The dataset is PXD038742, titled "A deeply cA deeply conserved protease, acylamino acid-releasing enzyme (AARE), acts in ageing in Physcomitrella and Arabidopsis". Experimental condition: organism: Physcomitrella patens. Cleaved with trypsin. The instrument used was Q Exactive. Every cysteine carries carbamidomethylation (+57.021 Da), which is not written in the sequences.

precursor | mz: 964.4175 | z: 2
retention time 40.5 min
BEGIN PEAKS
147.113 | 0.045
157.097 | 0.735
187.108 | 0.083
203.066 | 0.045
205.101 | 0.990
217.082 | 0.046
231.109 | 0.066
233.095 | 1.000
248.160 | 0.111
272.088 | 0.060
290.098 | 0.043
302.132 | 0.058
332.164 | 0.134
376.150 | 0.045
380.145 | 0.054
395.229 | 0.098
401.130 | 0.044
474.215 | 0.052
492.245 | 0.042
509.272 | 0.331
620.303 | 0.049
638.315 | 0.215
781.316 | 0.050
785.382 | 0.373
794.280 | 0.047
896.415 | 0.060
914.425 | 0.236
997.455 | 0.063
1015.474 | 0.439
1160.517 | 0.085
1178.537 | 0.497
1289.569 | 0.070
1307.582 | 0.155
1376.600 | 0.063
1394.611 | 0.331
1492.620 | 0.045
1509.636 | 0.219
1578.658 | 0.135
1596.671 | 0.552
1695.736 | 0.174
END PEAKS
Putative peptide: TMVSDSEYTEFENFTK
Chance of being right: 99%
Other possibilities: nothing close
PTMs: none
Chemical formula: C84H122N18O32S
Explained intensity: 87%
Bonds covered: 14 of 15
Measured neutral mass: 1926.820 Da
Peaks accounted for:
mz,ion
147.113,y(1)
187.108,int. VS
203.066,int. SD
205.101,a(2)
217.082,int. SE
233.095,b(2)
248.160,y(2)
272.088,int. SDS-H2O
290.098,int. SDS
302.132,int. VSD
332.164,b(3)
380.145,int. SEY
395.229,y(3)
492.245,y(4)-NH3
509.272,y(4)
620.303,y(5)-H2O
638.315,y(5)
785.382,y(6)
896.415,y(7)-H2O
914.425,y(7)
997.455,y(8)-H2O
1015.474,y(8)
1160.517,y(9)-H2O
1178.537,y(9)
1289.569,y(10)-H2O
1307.582,y(10)
1376.600,y(11)-H2O
1394.611,y(11)
1492.620,y(12)-NH3
1509.636,y(12)
1578.658,y(13)-H2O
1596.671,y(13)
1695.736,y(14)